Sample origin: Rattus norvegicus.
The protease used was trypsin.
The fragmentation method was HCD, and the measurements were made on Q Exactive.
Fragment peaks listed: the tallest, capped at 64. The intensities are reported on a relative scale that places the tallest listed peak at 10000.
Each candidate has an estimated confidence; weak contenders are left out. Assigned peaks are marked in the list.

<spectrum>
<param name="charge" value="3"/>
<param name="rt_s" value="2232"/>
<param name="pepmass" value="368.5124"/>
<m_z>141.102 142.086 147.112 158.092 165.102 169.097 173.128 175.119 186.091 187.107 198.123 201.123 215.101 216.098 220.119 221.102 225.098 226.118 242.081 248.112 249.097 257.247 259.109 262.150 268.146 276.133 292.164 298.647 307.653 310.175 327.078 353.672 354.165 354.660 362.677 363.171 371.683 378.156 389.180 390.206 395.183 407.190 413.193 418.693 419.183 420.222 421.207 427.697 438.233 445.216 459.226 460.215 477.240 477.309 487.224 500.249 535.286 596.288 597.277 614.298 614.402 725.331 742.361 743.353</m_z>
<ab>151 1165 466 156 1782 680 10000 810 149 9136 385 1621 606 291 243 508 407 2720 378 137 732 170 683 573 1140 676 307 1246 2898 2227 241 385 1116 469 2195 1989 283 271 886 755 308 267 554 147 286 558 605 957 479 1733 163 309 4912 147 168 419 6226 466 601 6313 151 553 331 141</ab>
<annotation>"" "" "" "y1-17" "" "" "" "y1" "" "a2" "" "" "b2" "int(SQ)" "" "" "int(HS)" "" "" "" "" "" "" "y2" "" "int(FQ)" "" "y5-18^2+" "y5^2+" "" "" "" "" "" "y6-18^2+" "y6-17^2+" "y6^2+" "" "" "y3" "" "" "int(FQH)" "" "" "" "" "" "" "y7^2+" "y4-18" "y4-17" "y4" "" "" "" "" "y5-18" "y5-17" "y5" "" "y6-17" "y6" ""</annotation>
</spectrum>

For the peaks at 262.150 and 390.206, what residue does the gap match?
Difference 128.056, in line with glutamine (Q) (residue mass 128.059).

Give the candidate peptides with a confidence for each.
DVFQHSQSR
Reliability: 99%
Other candidates: -

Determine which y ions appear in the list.
y1, y2, y3, y4, y5, y6 and y7.

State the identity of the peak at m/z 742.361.
That peak, m/z 742.361, is y6: the last 6 residues (QHSQSR), charge 1+.